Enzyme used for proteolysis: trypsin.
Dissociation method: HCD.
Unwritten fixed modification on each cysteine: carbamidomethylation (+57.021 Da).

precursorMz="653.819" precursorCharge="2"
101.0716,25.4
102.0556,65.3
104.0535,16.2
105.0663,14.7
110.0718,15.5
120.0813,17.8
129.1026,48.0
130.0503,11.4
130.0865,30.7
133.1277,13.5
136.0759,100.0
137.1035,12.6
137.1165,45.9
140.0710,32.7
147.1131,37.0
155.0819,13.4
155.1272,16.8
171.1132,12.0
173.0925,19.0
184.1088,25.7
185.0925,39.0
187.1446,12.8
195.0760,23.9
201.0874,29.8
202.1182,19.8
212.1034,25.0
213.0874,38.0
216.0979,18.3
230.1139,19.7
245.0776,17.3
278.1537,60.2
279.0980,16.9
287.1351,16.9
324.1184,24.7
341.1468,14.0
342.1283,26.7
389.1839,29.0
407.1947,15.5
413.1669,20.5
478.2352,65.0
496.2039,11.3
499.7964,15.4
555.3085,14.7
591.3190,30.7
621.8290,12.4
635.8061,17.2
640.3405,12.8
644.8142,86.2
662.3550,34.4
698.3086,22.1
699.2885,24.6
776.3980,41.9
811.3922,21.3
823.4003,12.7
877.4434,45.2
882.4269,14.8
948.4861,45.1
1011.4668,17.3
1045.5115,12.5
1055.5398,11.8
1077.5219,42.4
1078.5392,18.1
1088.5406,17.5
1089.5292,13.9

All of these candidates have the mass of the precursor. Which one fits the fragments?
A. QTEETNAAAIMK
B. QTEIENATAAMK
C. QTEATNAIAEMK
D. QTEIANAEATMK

Answer: C, QTEATNAIAEMK. Number of matched b and y ions: 5 for A, 5 for B, 11 for C and 5 for D.

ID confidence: high, 99%
Assigned peaks:
147.1131: y1
278.1537: y2
407.1947: y3
478.2352: y4
591.3190: y5
662.3550: y6
776.3980: y7
877.4434: y8
948.4861: y9
1077.5219: y10
230.1139: b2
129.1026: y1-H2O
130.0865: y1-NH3
389.1839: y3-H2O
212.1034: b2-H2O
213.0874: b2-NH3
341.1468: b3-H2O
342.1283: b3-NH3
413.1669: b4-NH3
698.3086: b7-H2O
699.2885: b7-NH3
811.3922: b8-H2O
882.4269: b9-H2O
1011.4668: b10-H2O
101.0716: a1
202.1182: a2
644.8142: parent-H2O^2
155.0819: internal-AT-H2O
173.0925: internal-AT
201.0874: internal-EA
216.0979: internal-TN
287.1351: internal-ATN
102.0556: E immonium
104.0535: M immonium